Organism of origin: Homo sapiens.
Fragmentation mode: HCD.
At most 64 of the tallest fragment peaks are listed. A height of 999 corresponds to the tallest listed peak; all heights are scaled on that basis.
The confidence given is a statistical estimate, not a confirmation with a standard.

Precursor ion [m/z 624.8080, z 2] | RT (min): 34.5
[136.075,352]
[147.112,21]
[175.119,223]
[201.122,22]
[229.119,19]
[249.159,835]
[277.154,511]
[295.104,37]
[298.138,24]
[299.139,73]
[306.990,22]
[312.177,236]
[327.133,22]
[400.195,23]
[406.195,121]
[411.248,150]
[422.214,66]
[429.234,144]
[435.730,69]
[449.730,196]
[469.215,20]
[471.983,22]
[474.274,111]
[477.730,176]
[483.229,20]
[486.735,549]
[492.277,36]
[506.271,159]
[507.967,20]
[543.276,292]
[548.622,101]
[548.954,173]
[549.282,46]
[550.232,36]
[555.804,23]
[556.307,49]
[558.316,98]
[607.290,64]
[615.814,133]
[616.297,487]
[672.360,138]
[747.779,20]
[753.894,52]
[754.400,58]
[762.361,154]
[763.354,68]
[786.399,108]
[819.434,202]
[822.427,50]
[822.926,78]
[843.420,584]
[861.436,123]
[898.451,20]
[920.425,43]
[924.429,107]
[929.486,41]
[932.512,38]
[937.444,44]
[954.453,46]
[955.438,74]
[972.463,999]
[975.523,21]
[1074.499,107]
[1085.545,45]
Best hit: YLEGNNFVHR
P(correct): 0.99
Modifications: none | Error: -2.6 ppm | Backbone bonds with an ion: 9 of 9 | Protein match: Tyrosine-protein kinase CSK (CSK, P41240) | Residues: 304-313
Annotated peaks:
m/z 175.12: y1
m/z 312.18: y2
m/z 411.25: y3
m/z 558.32: y4
m/z 672.36: y5
m/z 786.40: y6
m/z 843.42: y7
m/z 422.21: y7++
m/z 972.46: y8
m/z 486.74: y8++
m/z 1085.55: y9
m/z 543.28: y9++
m/z 277.15: b2
m/z 406.20: b3
m/z 937.44: b8
m/z 1074.50: b9
m/z 954.45: y8-H2O
m/z 955.44: y8-NH3
m/z 477.73: y8-H2O++
m/z 249.16: a2
m/z 616.30: prec-NH3++
m/z 136.08: immonium Y